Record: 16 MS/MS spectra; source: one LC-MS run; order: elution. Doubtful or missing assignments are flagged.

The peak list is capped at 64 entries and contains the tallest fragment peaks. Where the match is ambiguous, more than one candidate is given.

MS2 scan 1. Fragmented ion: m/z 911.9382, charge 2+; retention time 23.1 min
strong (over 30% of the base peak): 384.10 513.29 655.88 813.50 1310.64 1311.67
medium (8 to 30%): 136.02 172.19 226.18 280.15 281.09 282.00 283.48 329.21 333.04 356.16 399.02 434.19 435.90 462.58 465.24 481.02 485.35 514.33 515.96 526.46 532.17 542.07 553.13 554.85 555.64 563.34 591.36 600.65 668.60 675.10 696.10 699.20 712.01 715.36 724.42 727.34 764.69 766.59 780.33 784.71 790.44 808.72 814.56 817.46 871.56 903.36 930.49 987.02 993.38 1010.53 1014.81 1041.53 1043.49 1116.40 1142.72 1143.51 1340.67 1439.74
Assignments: 356.16 (a4) | 384.10 (b4) | 485.35 (a5) | 513.29 (b5) | 655.88 (y14(2+)) | 813.50 (y8) | 814.56 (y8 M+1) | 1010.53 (b11) | 1041.53 (y11) | 1142.72 (y12) | 1310.64 (y14) | 1311.67 (y14 M+1) | 1439.74 (y15)
Sequence: SPQAEPATGGNPPSAQTGR (confidence 90%)

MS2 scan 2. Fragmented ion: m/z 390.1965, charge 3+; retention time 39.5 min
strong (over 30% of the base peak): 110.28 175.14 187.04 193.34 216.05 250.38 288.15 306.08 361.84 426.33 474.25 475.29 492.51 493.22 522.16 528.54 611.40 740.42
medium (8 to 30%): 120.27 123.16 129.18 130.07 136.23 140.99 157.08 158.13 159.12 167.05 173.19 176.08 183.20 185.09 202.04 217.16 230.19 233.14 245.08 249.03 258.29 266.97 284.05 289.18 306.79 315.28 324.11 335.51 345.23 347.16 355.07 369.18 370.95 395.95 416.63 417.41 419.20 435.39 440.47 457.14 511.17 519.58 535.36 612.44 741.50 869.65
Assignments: 110.28 (immonium H) | 157.08 (y1-H2O or a2) | 159.12 (immonium W) | 175.14 (y1) | 185.09 (b2) | 288.15 (y2) | 306.08 (y4(2+)) | 370.95 (y5(2+)) | 435.39 (y6(2+)) | 474.25 (y3) | 475.29 (y3 M+1) | 493.22 (y7(2+)) | 528.54 (y8(2+)) | 611.40 (y4) | 612.44 (y4 M+1) | 740.42 (y5) | 741.50 (y5 M+1)
Sequence: IADEEHWLR (confidence 99%)

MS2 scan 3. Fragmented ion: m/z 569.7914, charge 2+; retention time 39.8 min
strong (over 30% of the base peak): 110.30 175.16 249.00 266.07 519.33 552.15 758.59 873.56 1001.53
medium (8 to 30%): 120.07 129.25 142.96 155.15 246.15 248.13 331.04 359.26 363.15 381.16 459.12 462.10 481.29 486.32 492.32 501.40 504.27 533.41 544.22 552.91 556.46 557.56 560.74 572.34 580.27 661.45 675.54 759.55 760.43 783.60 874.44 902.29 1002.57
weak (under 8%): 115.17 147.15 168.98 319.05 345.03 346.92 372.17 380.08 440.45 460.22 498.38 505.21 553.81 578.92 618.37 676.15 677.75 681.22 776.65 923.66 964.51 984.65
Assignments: 175.16 (y1) | 248.13 (b2-H2O) | 249.00 (b2-NH3) | 266.07 (b2) | 363.15 (b3-H2O) | 380.08 (y6(2+)) | 381.16 (b3) | 459.12 (y4) | 501.40 (y8(2+)) | 560.74 (parent-H2O(2+)) | 572.34 (y5) | 758.59 (y6) | 759.55 (y6 M+1) | 873.56 (y7) | 874.44 (y7 M+1) | 964.51 (b8) | 984.65 (y8-NH3) | 1001.53 (y8) | 1002.57 (y8 M+1)
Sequence: HQDWLNAVR (confidence 99%)

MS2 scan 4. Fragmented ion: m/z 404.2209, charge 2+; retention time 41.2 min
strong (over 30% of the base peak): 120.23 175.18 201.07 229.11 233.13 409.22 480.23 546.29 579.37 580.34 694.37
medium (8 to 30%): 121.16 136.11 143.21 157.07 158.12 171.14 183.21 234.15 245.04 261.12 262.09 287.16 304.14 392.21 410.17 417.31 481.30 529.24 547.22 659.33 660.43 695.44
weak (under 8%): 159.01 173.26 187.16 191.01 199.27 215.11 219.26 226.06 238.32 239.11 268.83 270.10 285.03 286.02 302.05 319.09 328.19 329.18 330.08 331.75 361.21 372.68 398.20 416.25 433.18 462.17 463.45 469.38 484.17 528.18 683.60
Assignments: 120.23 (immonium F) | 157.07 (y1-H2O) | 158.12 (y1-NH3) | 175.18 (y1) | 201.07 (a2) | 229.11 (b2) | 245.04 (y2-NH3) | 328.19 (b3) | 392.21 (y3-NH3) | 409.22 (y3) | 410.17 (y3 M+1) | 462.17 (y4-H2O) | 480.23 (y4) | 481.30 (y4 M+1) | 528.18 (b5-H2O) | 546.29 (b5) | 547.22 (b5 M+1) | 579.37 (y5) | 580.34 (y5 M+1) | 694.37 (y6) | 695.44 (y6 M+1)
Sequence: IDVAFSR (confidence 99%)

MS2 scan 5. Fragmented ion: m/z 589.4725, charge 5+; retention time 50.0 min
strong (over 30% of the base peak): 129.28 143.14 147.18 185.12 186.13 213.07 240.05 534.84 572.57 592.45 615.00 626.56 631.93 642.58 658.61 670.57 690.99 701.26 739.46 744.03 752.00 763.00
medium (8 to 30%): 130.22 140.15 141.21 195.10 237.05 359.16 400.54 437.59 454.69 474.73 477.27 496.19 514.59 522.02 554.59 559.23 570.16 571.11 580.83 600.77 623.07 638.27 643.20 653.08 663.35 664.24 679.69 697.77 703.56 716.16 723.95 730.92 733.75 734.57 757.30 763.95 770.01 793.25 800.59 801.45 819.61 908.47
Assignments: 129.28 (y1-H2O) | 147.18 (y1) | 477.27 (y5) | 534.84 (y15(3+)) | 592.45 (y6) | 631.93 (y12(2+)) | 658.61 (y18(3+) or b6) | 663.35 (y7) | 701.26 (y19(3+)) | 739.46 (y20(3+)) | 744.03 (y14(2+)) | 763.00 (y21(3+)) | 800.59 (y8 or y22(3+)) | 801.45 (y15(2+))
Sequence: ETEQGLANQGWKDSHDSIFHADGAMAK (confidence 90%)

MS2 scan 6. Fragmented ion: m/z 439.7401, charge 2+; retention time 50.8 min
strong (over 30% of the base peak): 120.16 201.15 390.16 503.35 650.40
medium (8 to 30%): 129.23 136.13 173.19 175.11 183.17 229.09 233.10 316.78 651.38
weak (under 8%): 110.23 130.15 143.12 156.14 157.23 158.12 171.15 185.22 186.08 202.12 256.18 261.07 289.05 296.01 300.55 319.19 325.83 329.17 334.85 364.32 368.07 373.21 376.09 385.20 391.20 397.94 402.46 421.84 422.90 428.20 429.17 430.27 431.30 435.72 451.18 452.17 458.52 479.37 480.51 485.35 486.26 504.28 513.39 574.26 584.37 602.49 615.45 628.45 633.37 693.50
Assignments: 120.16 (immonium F) | 158.12 (y1-NH3) | 175.11 (y1) | 201.15 (a2) | 229.09 (b2) | 289.05 (y2) | 316.78 (y5-H2O(2+)) | 376.09 (b3) | 390.16 (y3) | 391.20 (y3 M+1) | 485.35 (y4-H2O) | 503.35 (y4) | 504.28 (y4 M+1) | 633.37 (y5-NH3) | 650.40 (y5) | 651.38 (y5 M+1)
Sequence: DIFLTNR (confidence 99%)

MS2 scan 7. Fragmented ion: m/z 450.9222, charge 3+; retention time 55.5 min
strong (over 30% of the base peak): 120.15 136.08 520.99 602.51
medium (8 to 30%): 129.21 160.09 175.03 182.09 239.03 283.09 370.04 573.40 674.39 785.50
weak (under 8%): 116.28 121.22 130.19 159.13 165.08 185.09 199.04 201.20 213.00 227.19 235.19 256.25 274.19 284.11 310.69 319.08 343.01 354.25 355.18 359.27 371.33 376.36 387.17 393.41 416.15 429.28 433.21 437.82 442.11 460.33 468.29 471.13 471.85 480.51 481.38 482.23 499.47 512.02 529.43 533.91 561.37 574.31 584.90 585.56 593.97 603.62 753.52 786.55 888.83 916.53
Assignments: 120.15 (immonium F) | 136.08 (immonium Y) | 175.03 (y1) | 283.09 (a2) | 359.27 (y3) | 393.41 (y7(2+)) | 460.33 (y4) | 520.99 (y9(2+)) | 573.40 (y5) | 574.31 (y5 M+1) | 602.51 (y10(2+)) | 785.50 (y7) | 786.55 (y7 M+1)
Sequence: FYVRPDLTAIR (confidence 99%)

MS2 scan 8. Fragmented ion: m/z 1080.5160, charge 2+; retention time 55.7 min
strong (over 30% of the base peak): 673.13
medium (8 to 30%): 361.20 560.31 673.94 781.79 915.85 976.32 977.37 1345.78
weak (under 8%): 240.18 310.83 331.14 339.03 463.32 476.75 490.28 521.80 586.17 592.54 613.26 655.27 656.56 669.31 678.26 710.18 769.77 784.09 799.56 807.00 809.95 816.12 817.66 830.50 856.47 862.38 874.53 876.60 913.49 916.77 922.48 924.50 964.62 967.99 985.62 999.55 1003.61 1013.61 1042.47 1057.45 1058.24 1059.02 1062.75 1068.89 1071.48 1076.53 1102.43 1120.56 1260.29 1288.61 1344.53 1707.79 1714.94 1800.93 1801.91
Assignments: 331.14 (b4) | 361.20 (y2) | 490.28 (y3) | 673.13 (y10(2+)) | 913.49 (b10) | 915.85 (y15(2+)) | 1042.47 (b11) | 1071.48 (parent-H2O(2+))
Sequence: AGSDVIGTDPEIRTEEEWR (confidence 90%)

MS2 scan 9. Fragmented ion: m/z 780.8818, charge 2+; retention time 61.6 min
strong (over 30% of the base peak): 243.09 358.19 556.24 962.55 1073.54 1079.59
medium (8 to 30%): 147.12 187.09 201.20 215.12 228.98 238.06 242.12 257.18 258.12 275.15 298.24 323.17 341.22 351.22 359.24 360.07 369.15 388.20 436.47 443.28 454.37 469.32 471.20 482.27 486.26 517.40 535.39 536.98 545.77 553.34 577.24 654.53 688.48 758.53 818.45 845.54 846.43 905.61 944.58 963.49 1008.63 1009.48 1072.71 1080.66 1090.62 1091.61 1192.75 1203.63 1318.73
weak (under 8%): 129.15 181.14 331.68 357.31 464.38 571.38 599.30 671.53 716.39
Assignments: 129.15 (y1-H2O) | 147.12 (y1) | 243.09 (b2) | 257.18 (y2-H2O) | 275.15 (y2) | 358.19 (b3) | 359.24 (b3 M+1) | 388.20 (y3) | 443.28 (a4) | 471.20 (b4) | 517.40 (y4) | 545.77 (y9(2+)) | 571.38 (a5) | 599.30 (b5) | 818.45 (y6) | 905.61 (y7) | 944.58 (y8-H2O) | 962.55 (y8) | 963.49 (y8 M+1) | 1073.54 (y9-NH3) | 1090.62 (y9) | 1203.63 (y10) | 1318.73 (y11)
Sequence: IEDLQGSWDEIQK (confidence 99%)

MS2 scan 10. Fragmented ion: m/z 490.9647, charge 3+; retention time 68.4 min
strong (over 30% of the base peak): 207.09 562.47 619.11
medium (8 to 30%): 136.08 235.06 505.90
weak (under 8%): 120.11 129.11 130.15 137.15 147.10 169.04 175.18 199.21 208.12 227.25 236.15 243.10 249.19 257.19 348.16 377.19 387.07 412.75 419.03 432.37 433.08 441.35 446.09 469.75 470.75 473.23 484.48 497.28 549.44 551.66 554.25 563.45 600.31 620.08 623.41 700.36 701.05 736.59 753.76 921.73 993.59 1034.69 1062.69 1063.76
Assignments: 136.08 (immonium Y) | 175.18 (y1) | 207.09 (a2) | 235.06 (b2) | 348.16 (b3) | 441.35 (y7(2+)) | 484.48 (y4) | 505.90 (y8(2+)) | 562.47 (y9(2+)) | 619.11 (y10(2+)) | 623.41 (y5-NH3) | 736.59 (y6-NH3) | 753.76 (y6)
Sequence: AYLLEQLRPLVR (confidence 99%)

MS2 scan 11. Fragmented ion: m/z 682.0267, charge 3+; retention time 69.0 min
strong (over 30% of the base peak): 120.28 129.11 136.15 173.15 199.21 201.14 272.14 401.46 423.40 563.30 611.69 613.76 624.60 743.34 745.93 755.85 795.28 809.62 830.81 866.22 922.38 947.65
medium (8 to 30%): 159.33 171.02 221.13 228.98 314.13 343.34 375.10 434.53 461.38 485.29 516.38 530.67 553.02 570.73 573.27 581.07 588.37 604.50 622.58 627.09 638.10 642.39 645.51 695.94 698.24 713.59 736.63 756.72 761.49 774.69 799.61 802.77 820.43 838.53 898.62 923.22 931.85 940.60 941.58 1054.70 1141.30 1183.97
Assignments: 129.11 (a2) | 272.14 (b3) | 530.67 (y14(3+) or y9(2+)) | 588.37 (y10(2+)) | 645.51 (y11(2+)) | 695.94 (y12(2+)) | 713.59 (b14(2+)) | 736.63 (y13-H2O(2+)) | 795.28 (y14(2+)) | 830.81 (y15(2+)) | 947.65 (y8)
Sequence: GVDLAVVTNDLVTKEDAER (confidence 80%)

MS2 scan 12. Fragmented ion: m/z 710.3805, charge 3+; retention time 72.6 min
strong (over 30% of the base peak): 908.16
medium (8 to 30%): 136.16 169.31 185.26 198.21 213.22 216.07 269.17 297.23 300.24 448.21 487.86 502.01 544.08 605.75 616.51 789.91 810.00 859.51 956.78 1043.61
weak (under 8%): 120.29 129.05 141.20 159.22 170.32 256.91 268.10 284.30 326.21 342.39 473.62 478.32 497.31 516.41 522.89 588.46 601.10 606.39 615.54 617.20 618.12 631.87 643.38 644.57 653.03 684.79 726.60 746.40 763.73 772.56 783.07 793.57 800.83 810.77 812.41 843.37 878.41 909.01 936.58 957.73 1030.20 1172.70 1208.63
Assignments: 120.29 (immonium F) | 129.05 (b2) | 198.21 (b3-H2O) | 216.07 (b3) | 297.23 (b4-H2O) | 502.01 (y4) | 544.08 (b11(2+)) | 605.75 (y17(3+)) | 772.56 (y7) | 810.00 (y15(2+)) | 843.37 (y8) | 859.51 (y16(2+)) | 908.16 (y17(2+)) | 956.78 (y9) | 1043.61 (y10) | 1172.70 (y11)
Sequence: AGSVPVEFAVESLAAKAPETR (confidence 99%)

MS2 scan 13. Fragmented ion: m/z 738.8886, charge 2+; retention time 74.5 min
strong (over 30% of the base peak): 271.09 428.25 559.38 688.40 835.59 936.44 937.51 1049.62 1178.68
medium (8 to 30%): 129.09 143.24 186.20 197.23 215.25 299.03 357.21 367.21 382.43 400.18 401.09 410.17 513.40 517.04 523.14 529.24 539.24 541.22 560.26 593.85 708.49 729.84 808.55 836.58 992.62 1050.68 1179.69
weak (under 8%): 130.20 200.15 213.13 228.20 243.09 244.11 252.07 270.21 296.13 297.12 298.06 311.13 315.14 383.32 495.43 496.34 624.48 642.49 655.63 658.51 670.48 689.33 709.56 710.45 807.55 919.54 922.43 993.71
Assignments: 129.09 (b2) | 186.20 (b3) | 400.18 (a5) | 410.17 (b5-H2O) | 428.25 (b5) | 513.40 (a6) | 541.22 (b6) | 559.38 (y5) | 560.26 (y5 M+1) | 624.48 (b7-H2O) | 642.49 (b7) | 670.48 (y6-H2O) | 688.40 (y6) | 689.33 (y6 M+1) | 729.84 (parent-H2O(2+)) | 835.59 (y7) | 836.58 (y7 M+1) | 919.54 (y8-NH3) | 936.44 (y8) | 937.51 (y8 M+1) | 1049.62 (y9) | 1050.68 (y9 M+1) | 1178.68 (y10) | 1179.69 (y10 M+1)
Sequence: AGGIEITFEPLSSR (confidence 99%)

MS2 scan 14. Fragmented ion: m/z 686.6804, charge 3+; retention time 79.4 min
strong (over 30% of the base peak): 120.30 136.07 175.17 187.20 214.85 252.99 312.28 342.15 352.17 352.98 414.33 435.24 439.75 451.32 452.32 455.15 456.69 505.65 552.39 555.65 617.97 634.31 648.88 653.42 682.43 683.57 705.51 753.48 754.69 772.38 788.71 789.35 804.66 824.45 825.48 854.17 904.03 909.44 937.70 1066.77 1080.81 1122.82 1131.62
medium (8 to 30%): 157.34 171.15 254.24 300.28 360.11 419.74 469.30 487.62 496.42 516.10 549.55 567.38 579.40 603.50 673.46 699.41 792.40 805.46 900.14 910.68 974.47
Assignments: 175.17 (y1) | 312.28 (y2) | 352.17 (b3) | 451.32 (b4) | 469.30 (y9(2+)) | 496.42 (y4) | 567.38 (y5) | 617.97 (b11(2+)) | 634.31 (y12(2+)) | 653.42 (b12(2+)) | 682.43 (y6) | 753.48 (y7) | 792.40 (b7) | 804.66 (y15(2+)) | 824.45 (y8) | 854.17 (y16(2+)) | 937.70 (y9) | 974.47 (b9-H2O)
Sequence: DHVVPEDISELAADALAHR (confidence 99%)

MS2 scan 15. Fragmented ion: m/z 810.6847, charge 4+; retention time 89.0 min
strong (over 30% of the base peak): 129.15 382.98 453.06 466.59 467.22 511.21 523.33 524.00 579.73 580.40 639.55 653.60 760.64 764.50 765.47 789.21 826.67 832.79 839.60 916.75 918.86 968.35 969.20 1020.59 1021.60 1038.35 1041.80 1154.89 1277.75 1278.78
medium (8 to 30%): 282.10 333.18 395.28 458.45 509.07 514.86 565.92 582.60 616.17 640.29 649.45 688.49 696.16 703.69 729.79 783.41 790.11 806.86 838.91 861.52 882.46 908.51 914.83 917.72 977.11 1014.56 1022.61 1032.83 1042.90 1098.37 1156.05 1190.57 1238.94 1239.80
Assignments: 129.15 (y1-H2O) | 333.18 (y2) | 382.98 (b8(2+)) | 467.22 (b10(2+)) | 523.33 (b11(2+)) | 639.55 (y11(2+)) | 653.60 (b13(2+)) | 696.16 (y12(2+)) | 760.64 (b15(2+)) | 764.50 (b8) | 789.21 (b16(2+)) | 832.79 (y15(2+)) | 838.91 (b17(2+)) | 861.52 (b9) | 882.46 (b18(2+)) | 914.83 (y26(3+)) | 916.75 (b19-H2O(2+)) | 918.86 (y17(2+)) | 968.35 (y18(2+)) | 1014.56 (y29(3+)) | 1020.59 (y8) | 1021.60 (y8 M+1) | 1032.83 (y19-H2O(2+)) | 1038.35 (y30(3+)) | 1041.80 (y19(2+)) | 1098.37 (y20(2+)) | 1154.89 (y21(2+)) | 1190.57 (y22(2+)) | 1238.94 (y23(2+)) | 1277.75 (y11) | 1278.78 (y11 M+1)
Sequence: KAIDAAGHPALLFVDGVSSIGSLPFKADEWK (confidence 99%)

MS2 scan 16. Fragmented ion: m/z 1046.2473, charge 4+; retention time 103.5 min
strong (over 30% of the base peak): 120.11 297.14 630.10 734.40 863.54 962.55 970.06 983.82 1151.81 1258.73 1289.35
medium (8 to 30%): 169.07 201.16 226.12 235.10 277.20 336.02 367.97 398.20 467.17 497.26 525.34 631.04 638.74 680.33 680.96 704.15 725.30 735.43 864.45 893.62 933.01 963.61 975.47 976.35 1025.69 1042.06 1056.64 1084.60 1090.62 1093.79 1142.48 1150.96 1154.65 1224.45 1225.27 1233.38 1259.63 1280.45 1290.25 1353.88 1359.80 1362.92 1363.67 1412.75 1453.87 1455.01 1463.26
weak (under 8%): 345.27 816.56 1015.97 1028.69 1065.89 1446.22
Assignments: 120.11 (immonium F) | 235.10 (b2) | 345.27 (b3-H2O) | 367.97 (y6(2+)) | 467.17 (y3) | 630.10 (y11(2+)) | 680.33 (y12(2+)) | 734.40 (y6) | 735.43 (y6 M+1) | 863.54 (y7) | 864.45 (y7 M+1) | 933.01 (b15(2+)) | 962.55 (y8) | 963.61 (y8 M+1) | 983.82 (b16(2+)) | 1042.06 (parent-H2O(4+)) | 1084.60 (b18-H2O(2+)) | 1090.62 (y9) | 1093.79 (b18(2+)) | 1224.45 (b20(2+)) | 1258.73 (y11) | 1259.63 (y11 M+1) | 1289.35 (b21(2+)) | 1353.88 (b22-H2O(2+)) | 1359.80 (y12) | 1362.92 (b22(2+)) | 1453.87 (b24-H2O(2+))
Sequence: HPQVWVLTDDMYEHLTYGDFEFVTPAQVEPGLYER (confidence 90%)

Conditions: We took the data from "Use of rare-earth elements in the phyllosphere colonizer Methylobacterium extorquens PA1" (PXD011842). The sample is from Methylorubrum extorquens PA1. Sample details: strain: PA1; material: bacterial cells. Proteins were digested with trypsin. Run on Orbitrap Fusion, fragmented with HCD. Fragments were measured at unit resolution, so match them within 0.5 m/z.